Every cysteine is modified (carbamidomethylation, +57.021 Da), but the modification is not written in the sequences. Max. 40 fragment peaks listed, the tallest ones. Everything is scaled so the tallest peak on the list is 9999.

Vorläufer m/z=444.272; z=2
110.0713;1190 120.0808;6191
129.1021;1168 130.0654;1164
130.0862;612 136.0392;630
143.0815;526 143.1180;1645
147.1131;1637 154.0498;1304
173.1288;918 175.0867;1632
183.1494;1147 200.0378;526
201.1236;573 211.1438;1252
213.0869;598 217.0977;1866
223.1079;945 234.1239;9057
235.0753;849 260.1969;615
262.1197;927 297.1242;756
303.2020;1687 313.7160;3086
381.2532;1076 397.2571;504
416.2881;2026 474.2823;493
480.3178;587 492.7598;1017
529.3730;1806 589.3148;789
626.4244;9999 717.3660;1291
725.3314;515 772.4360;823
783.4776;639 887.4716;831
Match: NFPIIGVK (near certain)
PTMs: none
Formula: C43H70N10O10
Intensity explained: 65%
Bond coverage: 5 of 7
Protein match: Calpain-3 (Capn3, Q64691)
Taxon: Mus musculus
Fragment assignments: 120.0808: F immonium, 129.1021: y1-H2O, 130.0862: y1-NH3, 147.1131: y1, 183.1494: internal PI-CO, 211.1438: internal PI, 234.1239: a2, 262.1197: b2, 303.2020: y3, 313.7160: y6^2, 381.2532: internal PIIG, 416.2881: y4, 480.3178: internal PIIGV, 529.3730: y5, 626.4244: y6

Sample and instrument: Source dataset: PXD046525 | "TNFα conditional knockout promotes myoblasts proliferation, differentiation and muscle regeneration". Source organism: Mus musculus. Sample details: material: primary myoblasts; genotype: floxed control (Tnf flox); time: 2 days differentiation; extract: nuclear protein fraction. Digested with trypsin. Measured on Orbitrap Exploris 480 (HCD).